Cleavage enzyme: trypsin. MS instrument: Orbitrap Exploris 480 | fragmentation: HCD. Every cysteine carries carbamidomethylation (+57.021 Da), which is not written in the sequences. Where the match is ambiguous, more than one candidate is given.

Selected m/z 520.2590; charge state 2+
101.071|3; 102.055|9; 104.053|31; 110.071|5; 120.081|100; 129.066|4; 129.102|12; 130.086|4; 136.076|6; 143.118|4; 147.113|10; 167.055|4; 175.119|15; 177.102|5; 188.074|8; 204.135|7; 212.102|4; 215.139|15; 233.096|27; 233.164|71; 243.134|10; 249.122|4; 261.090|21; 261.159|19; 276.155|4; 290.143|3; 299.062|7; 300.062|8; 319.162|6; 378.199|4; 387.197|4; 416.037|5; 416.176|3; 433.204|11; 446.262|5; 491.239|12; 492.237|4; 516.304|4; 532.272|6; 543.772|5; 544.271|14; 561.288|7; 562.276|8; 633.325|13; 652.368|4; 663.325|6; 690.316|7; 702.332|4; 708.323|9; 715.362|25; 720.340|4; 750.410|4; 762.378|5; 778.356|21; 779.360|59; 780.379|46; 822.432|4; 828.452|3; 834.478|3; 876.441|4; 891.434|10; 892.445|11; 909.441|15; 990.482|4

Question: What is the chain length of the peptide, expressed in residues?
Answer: It contains 9 residues.

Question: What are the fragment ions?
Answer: 147.11 = y1, 276.16 = y2, 446.26 = y4, 561.29 = y5, 708.32 = y6, 779.36 = y7, 892.45 = y8, 261.16 = b2, 129.10 = y1-H2O, 130.09 = y1-NH3, 690.32 = y6-H2O, 715.36 = y7-CH4SO, 828.45 = y8-CH4SO, 233.16 = a2, 102.06 = E immonium, 104.05 = M immonium, 120.08 = F immonium

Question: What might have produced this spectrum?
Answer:
1. FLAM[Oxidation]DAVEK, 0.99

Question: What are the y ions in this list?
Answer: y1, y2, y4, y5, y6, y7 and y8.

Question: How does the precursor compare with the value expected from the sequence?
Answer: Calc. m/z 520.2601, error -2.1 ppm.

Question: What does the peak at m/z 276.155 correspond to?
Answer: m/z 276.155 = y2; the last 2 residues (EK), charge 1+.

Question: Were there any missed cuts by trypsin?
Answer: Missed sites: 0.